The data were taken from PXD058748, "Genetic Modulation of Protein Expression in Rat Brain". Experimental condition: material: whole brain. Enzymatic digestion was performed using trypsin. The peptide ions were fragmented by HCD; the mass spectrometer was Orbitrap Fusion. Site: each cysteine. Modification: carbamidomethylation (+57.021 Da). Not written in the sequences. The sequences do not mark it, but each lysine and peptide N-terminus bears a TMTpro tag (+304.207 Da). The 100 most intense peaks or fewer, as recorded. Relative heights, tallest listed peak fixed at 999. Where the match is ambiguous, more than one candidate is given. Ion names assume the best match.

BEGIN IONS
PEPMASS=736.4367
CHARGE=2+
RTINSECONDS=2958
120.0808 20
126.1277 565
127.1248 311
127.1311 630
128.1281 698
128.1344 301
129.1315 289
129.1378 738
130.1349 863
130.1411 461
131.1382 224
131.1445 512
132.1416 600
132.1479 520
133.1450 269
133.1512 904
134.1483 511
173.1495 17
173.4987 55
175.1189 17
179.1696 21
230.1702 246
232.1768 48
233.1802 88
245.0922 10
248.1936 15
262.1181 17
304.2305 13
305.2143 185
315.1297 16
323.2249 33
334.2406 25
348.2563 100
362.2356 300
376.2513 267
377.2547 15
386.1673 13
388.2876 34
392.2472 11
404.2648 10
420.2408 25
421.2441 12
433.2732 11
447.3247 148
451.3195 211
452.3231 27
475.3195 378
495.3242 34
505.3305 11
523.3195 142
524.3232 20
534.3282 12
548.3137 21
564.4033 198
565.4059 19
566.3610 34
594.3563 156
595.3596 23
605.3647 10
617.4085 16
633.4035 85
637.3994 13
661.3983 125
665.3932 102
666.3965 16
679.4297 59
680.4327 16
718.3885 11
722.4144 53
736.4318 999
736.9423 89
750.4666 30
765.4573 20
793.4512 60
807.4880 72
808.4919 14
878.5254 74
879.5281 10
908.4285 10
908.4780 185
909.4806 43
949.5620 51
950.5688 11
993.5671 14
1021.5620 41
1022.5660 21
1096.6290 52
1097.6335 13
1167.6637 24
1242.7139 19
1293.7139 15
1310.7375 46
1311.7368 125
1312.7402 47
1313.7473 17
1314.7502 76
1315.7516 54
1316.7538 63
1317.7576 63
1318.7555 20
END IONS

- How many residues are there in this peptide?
  Residue count: 9.

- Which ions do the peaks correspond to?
  451.3195 y1+ +K
564.4033 y2+ +I
679.4297 y3+ +D
750.4666 y4+ +A
807.4880 y5+ +G
878.5254 y6+ +A
949.5620 y7+ +A
1096.6290 y8+ +F
376.2513 b1+ +A
523.3195 b2+ +F
594.3563 b3+ +A
665.3932 b4+ +A
722.4144 b5+ +G
793.4512 b6+ +A
908.4780 b7+ +D
1021.5620 b8+ +I
348.2563 a1+
495.3242 a2+
566.3610 a3+
637.3994 a4+
765.4573 a6+
993.5671 a8+
315.1297 internal AGAD
120.0808 immonium F
305.2143 cleaved tag
126.1277 reporter ion
127.1248 reporter ion
127.1311 reporter ion
128.1281 reporter ion
128.1344 reporter ion
129.1315 reporter ion
129.1378 reporter ion
130.1349 reporter ion
130.1411 reporter ion
131.1382 reporter ion
131.1445 reporter ion
132.1416 reporter ion
132.1479 reporter ion
133.1450 reporter ion
133.1512 reporter ion
134.1483 reporter ion
377.2547 b1+ 13C
452.3231 y1+ 13C
524.3232 b2+ 13C
565.4059 y2+ 13C
595.3596 b3+ 13C
666.3965 b4+ 13C
680.4327 y3+ 13C
808.4919 y5+ 13C
879.5281 y6+ 13C
909.4806 b7+ 13C
950.5688 y7+ 13C
1022.5660 b8+ 13C
1097.6335 y8+ 13C

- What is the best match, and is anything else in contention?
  {"AFAAGADIK": "highly likely, 90%"}

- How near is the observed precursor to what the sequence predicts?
  The calculated m/z is 736.4419, so the error is -7.0 ppm.